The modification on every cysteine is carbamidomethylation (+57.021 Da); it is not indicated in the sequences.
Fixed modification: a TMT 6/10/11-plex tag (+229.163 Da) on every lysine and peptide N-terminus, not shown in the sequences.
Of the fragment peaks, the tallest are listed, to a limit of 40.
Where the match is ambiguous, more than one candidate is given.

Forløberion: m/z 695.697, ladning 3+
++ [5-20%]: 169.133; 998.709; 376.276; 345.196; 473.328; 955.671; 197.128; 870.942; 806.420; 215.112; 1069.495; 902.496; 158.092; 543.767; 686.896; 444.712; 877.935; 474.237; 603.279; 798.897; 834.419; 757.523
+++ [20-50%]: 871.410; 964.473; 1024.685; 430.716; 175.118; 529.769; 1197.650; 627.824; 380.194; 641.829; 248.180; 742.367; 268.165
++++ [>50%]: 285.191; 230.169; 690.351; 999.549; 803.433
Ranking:
1. DEEREPTPVLGSGASVGR (almost certain)
PTMs: only the fixed ones | Monoisotopic mass: 2084.0701 Da | Matched intensity: 56% | Bonds covered: 13 of 17 | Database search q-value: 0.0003 | Protein's organism: Mus musculus | Neutral mass: 2084.069 Da | Cleavage: one end was not made by the enzyme | Order taken from the database: P6-T7, G11-G13, V16-G17
Identified fragments: tag ion = 230.17, y8 = 690.35, y11 = 999.55, y9 = 803.43, y1 = 175.12, y13 = 1197.65, b4++ = 380.19, b9++ = 641.83, internal PV-CO = 169.13, b1 = 345.20, internal PV = 197.13, y17++ = 870.94, y16++ = 806.42, y2-NH3 = 215.11, b7-NH3 = 1069.50, y10 = 902.50, y1-NH3 = 158.09, b7++ = 543.77, b5++ = 444.71, b15++ = 877.94, b2 = 474.24, b3 = 603.28, b13++ = 798.90, b14++ = 834.42

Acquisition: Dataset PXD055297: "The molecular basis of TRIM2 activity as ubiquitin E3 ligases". The study covers Homo sapiens and Mus musculus. Sample conditions: method: TMT isobaric labelling, high pH reversed-phase fractionation, nanoLC-MS/MS DDA; fraction: fraction 3. Proteolysis: trypsin. The spectra were recorded with HCD fragmentation.